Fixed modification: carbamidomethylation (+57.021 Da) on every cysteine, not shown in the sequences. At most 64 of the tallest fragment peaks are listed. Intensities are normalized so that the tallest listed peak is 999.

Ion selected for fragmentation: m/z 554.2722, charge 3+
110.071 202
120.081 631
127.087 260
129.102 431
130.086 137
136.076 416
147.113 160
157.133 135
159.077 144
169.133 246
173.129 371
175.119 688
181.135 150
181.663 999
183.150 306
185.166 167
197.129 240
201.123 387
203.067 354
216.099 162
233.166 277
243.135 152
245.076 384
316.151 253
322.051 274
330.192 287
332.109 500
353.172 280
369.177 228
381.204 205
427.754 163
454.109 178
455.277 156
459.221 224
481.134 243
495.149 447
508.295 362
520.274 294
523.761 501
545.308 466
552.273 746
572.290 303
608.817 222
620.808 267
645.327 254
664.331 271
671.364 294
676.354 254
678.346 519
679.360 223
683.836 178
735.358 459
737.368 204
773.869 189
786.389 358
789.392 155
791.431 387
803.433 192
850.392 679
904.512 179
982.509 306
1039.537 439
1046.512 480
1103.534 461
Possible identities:
1. LSDELGPVDYLM[Oxidation]HR [0.99]
Chemical formula: C72H113N19O24S; Calculated mass: 1659.7927 Da; Intensity explained: 44%; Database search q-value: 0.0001; Source protein: Putative diacyglycerol O-acyltransferase Rv2484c (Rv2484c, P9WKB3); Residues: 10-23
Identified fragments: 110.07 [immonium H], 136.08 [immonium Y], 173.13 [a2], 175.12 [y1], 201.12 [b2], 316.15 [b3], 332.11 [internal-SDE], 369.18 [internal-GPVD], 459.22 [y3], 520.27 [y9-64^2], 523.76 [y8^2], 552.27 [y9^2], 572.29 [y4], 608.82 [y10^2], 664.33 [y11-18^2], 671.36 [y5-64], 735.36 [y5], 786.39 [y6-64], 850.39 [y6], 982.51 [y8-64], 1039.54 [y9-64], 1046.51 [y8], 1103.53 [y9]

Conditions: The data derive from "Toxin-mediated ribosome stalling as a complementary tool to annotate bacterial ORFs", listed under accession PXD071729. Source species: Mycobacterium tuberculosis H37Rv. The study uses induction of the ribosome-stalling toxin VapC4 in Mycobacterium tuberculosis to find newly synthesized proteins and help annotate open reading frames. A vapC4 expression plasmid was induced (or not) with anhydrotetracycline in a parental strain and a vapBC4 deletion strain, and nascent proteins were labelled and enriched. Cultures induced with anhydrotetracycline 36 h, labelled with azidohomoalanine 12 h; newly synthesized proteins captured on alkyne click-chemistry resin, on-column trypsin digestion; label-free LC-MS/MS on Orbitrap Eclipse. Proteins were subjected to digestion with trypsin. The experiment used Orbitrap Eclipse as its mass spectrometer.